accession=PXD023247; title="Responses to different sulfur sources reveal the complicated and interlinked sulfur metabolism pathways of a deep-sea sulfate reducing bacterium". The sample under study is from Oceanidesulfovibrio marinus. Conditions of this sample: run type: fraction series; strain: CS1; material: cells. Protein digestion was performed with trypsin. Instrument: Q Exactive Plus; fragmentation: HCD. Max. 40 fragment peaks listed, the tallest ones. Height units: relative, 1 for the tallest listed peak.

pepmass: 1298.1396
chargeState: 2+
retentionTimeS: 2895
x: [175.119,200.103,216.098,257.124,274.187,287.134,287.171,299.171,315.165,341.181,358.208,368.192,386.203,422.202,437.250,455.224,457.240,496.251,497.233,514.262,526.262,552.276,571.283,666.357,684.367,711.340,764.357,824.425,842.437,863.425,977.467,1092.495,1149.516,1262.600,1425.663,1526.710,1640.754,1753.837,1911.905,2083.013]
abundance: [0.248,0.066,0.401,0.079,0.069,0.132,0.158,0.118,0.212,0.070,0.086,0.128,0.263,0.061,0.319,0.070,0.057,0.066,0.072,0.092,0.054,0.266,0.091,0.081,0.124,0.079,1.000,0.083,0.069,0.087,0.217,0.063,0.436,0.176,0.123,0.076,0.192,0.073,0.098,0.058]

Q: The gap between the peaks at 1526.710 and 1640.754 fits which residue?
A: The gap amounts to 114.044; the matching residue is asparagine (N) at residue mass 114.043.

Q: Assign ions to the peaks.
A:
- 175.119: y1
- 200.103: internal AQ
- 216.098: b3
- 257.124: internal AQG
- 274.187: y2
- 287.171: a4
- 299.171: internal VAQ
- 315.165: b4
- 358.208: a5
- 368.192: b5-18
- 386.203: b5
- 437.250: y3
- 496.251: b6-18
- 497.233: b6-17
- 514.262: b6
- 552.276: y4
- 571.283: b7
- 666.357: b8-18
- 684.367: b8
- 764.357: y6
- 824.425: b10-18
- 842.437: b10
- 863.425: y7
- 977.467: y8
- 1092.495: y9
- 1149.516: y10
- 1262.600: y11
- 1425.663: y12
- 1526.710: y13
- 1640.754: y14
- 1753.837: y15
- 1911.905: y17

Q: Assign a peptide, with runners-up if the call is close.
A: {"SGAVAQGLSAINTYIGDNVPDDYVR": "near certain, 99%"}

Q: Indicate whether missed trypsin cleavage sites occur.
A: No, none.